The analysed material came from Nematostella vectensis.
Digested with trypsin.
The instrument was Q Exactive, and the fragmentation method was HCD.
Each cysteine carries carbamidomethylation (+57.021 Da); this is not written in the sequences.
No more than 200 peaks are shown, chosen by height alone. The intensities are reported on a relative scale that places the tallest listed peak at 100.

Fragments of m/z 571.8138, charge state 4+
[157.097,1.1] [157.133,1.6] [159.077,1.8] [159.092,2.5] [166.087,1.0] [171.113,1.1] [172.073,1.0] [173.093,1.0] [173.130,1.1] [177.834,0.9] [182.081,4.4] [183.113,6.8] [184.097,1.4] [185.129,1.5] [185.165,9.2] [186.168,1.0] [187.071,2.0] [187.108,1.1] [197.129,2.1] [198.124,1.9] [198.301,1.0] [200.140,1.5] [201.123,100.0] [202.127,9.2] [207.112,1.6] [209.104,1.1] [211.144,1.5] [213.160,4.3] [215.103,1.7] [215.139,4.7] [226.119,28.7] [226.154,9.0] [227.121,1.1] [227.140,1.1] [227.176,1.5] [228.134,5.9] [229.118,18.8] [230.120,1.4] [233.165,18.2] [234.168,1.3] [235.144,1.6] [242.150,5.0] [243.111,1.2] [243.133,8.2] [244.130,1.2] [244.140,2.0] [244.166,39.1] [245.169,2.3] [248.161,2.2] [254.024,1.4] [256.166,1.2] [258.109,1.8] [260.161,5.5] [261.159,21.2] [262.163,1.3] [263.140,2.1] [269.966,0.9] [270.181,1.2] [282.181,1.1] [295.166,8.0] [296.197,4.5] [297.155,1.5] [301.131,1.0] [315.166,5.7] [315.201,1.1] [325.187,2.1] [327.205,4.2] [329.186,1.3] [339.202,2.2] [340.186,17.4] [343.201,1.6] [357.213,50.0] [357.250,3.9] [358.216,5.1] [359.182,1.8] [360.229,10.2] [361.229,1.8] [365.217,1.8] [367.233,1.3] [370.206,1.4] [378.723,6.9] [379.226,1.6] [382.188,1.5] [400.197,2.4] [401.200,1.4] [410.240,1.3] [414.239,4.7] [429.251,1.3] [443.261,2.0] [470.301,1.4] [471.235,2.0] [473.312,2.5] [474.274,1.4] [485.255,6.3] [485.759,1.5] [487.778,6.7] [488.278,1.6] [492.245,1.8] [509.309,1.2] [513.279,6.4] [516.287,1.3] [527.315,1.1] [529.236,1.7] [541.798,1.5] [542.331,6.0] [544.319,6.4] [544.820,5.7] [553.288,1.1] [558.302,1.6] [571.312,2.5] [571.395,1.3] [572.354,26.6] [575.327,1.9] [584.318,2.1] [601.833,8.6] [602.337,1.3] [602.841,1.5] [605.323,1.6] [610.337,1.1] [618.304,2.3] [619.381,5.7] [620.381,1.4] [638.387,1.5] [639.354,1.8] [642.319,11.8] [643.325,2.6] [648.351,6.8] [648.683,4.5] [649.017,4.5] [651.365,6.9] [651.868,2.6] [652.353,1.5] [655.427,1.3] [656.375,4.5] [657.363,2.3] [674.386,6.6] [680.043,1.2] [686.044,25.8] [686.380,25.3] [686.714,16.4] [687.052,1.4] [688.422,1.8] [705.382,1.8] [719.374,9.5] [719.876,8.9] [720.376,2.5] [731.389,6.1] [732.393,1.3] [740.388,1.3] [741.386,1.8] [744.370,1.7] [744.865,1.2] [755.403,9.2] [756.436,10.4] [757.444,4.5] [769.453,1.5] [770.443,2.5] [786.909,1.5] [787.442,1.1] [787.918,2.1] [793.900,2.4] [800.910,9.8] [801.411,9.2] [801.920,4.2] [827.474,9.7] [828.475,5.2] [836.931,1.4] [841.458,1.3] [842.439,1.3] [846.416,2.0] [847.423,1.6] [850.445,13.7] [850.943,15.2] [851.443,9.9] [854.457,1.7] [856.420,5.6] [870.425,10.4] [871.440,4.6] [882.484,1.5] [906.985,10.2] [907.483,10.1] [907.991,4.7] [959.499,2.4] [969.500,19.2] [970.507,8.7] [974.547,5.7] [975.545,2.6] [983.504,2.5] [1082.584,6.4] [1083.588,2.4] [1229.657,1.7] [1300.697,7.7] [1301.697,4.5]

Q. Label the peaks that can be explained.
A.
a2: 201.123
a2 isotope: 202.127
y2-H2O: 226.154
y2-NH3: 227.140
b2: 229.118
b2 isotope: 230.120
y2: 244.166
y2 isotope: 245.169
y3: 357.250
y6-NH3^2: 370.206
y6^2: 378.723
y6^2 isotope: 379.226
int(HYV): 400.197
y7^2: 414.239
int(AHYV): 471.235
y8^2: 487.778
y8^2 isotope: 488.278
int(LNRE): 513.279
int(NREE): 529.236
b9^2: 541.798
y9^2: 544.319
y9^2 isotope: 544.820
y14^3: 558.302
y10^2: 601.833
y10^2 isotope: 602.337
y10^2 2nd isotope: 602.841
y15^3: 610.337
y5: 619.381
y5 isotope: 620.381
y16^3: 648.351
y16^3 isotope: 648.683
y16^3 2nd isotope: 649.017
y11^2: 651.365
y11^2 isotope: 651.868
y17^3: 686.044
y17^3 isotope: 686.380
y17^3 2nd isotope: 686.714
y17^3 3rd isotope: 687.052
b6: 741.386
y6: 756.436
y6 isotope: 757.444
y7: 827.474
y7 isotope: 828.475
a7: 842.439
b7: 870.425
y8: 974.547
y8 isotope: 975.545
b8: 983.504
b9: 1082.584
b9 isotope: 1083.588

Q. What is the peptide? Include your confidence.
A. DILNREEIVDLFAHYVLPK (prob. 99%)

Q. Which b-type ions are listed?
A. b2, b6, b7, b8 and b9.

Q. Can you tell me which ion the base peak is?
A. Ion a2 is the peak at m/z 201.123: the first 2 residues (DI), charge 1+, minus CO.